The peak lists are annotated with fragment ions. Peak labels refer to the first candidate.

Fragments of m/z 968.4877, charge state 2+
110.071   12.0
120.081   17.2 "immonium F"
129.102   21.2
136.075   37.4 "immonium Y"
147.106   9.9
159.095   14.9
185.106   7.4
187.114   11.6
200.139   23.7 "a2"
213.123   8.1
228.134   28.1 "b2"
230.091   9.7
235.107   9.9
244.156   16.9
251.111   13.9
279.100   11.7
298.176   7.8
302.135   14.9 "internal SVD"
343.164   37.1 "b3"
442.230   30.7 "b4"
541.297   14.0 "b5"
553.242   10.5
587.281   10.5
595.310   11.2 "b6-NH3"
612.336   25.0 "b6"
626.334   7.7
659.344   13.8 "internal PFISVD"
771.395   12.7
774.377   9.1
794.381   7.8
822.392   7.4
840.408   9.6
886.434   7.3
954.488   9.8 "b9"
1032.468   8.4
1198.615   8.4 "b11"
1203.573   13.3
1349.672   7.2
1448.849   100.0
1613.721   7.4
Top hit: NIDVVAINDPFISVDYAA (0.90)
Mods: none
Elemental formula: C88H134N20O29
Theoretical neutral mass: 1934.9626 Da
Cleavages seen: 7 of 17
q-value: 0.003
Observed mass: 1934.961 Da
Cleavage: one end was not made by the enzyme
Stretches of unproven order: N1-I2, I7-D9, P10-F11, I12-A18

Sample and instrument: Cleavage enzyme: trypsin.